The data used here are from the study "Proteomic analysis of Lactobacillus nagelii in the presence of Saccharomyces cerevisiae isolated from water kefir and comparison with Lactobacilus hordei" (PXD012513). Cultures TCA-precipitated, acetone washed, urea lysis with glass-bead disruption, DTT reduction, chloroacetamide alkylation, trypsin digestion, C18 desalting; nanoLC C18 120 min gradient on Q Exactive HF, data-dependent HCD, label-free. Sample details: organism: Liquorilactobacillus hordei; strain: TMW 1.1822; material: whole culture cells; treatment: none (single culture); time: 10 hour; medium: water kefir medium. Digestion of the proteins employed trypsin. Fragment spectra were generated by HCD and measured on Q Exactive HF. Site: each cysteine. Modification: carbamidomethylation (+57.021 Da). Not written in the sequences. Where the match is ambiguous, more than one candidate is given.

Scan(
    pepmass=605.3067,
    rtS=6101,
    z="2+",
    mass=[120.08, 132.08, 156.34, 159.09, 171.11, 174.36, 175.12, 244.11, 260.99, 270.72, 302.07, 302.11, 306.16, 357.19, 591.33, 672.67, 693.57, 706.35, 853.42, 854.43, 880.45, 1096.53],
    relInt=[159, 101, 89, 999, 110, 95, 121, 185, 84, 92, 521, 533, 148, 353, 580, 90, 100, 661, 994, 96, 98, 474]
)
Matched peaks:
  120.08 imm(F)
  159.09 imm(W)
  171.11 b2
  175.12 y1
  244.11 int GW
  306.16 y2
  357.19 b3
  591.33 y5
  706.35 y6
  853.42 y7
  1096.53 y9
Rank 1: IGWFDSVVMR
Certainty: very strong, 99%
Mods: none
Precursor error: -2.0 ppm
Bonds covered: 7 of 9
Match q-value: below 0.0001
Measured neutral mass: 1208.599 Da
Stretches of unproven order: S6-V8